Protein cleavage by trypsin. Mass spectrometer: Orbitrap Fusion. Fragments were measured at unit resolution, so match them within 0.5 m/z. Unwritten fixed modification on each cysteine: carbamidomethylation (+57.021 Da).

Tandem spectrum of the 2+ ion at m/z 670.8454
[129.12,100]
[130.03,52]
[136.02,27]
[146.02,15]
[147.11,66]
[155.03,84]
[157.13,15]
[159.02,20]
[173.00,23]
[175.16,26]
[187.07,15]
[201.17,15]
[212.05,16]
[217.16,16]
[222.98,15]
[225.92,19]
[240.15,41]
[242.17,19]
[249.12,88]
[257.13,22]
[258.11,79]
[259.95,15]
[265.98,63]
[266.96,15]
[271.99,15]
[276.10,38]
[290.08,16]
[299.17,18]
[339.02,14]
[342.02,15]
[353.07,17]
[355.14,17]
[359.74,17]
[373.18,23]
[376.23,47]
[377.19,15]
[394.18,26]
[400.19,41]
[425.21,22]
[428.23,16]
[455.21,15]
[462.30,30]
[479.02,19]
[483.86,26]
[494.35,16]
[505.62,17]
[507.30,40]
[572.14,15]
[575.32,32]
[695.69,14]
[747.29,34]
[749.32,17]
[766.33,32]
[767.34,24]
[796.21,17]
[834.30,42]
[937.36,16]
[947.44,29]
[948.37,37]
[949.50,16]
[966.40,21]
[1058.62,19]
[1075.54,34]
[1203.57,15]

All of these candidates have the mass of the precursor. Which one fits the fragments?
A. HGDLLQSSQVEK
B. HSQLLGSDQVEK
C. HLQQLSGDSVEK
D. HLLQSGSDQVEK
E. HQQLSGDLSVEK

(E)
Matched b and y ions: 7 for A, 7 for B, 8 for C, 7 for D and 15 for E.

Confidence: 0.99
What each peak is:
y1-H2O+: 129.12
y1+: 147.11
b2-NH3+: 249.12
y2-H2O+: 258.11
b2+: 265.98
y2+: 276.10
b3-H2O+: 376.23
b3+: 394.18
y4+: 462.30
b9++: 483.86
b4+: 507.30
y5+: 575.32
y7+: 747.29
b7-NH3+: 749.32
b7+: 766.33
y8+: 834.30
y9+: 947.44
b9+: 966.40
y10+: 1075.54
y11+: 1203.57